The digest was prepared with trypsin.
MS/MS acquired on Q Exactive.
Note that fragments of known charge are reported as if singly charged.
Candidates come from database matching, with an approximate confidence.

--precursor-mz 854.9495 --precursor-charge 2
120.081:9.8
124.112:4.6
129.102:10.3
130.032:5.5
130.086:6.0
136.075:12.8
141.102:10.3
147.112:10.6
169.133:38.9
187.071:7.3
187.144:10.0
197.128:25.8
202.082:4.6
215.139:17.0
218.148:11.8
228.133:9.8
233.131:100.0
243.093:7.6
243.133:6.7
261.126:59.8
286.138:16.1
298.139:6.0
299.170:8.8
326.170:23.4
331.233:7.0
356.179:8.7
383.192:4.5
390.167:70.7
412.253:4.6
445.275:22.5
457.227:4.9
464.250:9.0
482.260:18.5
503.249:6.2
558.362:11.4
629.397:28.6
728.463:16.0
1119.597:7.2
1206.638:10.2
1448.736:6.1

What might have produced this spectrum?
{"M(+15.99)IELSNNYVALNLAK": "99%"}

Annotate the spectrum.
147.112 = y1+ +K; 218.148 = y2+ +A; 331.233 = y3+ +L; 445.275 = y4+ +N; 558.362 = y5+ +L; 629.397 = y6+ +A; 728.463 = y7+ +V; 1119.597 = y10+ +NNY; 1206.638 = y11+ +S; 261.126 = b2+ +M(+15.99)I; 390.167 = b3+ +E; 503.249 = b4+ +L; 129.102 = y1-H2O+; 130.086 = y1-NH3+; 197.128 = b2-CH4SO+; 326.170 = b3-CH4SO+; 233.131 = a2+; 202.082 = SN internal; 215.139 = IE-CO internal; 228.133 = LN internal; 243.133 = IE internal; 299.170 = ALN internal; 412.253 = ALNL internal; 136.075 = imm(Y)

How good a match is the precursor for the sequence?
Computed m/z 854.9506, giving -1.2 ppm error.